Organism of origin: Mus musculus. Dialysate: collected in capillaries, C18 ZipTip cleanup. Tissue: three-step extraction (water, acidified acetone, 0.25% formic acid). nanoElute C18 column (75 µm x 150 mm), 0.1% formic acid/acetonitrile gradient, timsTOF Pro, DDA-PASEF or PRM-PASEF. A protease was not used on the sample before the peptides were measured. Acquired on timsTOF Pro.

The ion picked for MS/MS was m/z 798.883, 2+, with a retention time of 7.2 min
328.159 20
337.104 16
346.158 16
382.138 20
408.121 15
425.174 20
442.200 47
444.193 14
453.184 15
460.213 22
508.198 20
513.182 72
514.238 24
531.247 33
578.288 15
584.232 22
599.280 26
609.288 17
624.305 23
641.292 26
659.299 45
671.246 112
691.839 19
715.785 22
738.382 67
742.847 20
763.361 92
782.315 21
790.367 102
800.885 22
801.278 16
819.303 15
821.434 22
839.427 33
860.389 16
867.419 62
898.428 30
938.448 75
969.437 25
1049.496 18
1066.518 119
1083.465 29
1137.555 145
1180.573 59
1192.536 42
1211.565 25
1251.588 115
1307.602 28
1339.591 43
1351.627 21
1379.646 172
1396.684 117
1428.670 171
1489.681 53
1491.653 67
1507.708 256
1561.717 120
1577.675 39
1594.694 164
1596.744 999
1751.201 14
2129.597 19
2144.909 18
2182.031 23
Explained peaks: 460.21: y4; 531.25: y5; 659.30: y6; 1428.67: y14; 763.36: y15^2+; 738.38: b8; 867.42: b9; 938.45: b10; 1066.52: b11; 1137.56: b12; 1251.59: b13; 1379.65: b14; 1507.71: b15; 328.16: y3-H2O; 442.20: y4-H2O; 1049.50: b11-NH3; 1489.68: b15-H2O; 839.43: a9; 790.37: p-NH3^2+; 1596.74: p
Hits: {"APPGSKEAEAQANQQA": "very strong"}
Modifications: none; Calculated mass: 1595.7540 Da; Matched intensity: 63%; Cleavages seen: 10 of 15; Protein match: Adapter Sh3bgrl (Sh3bgrl, Q9JJU8); Location: 99-114; Protein's organism: Mus musculus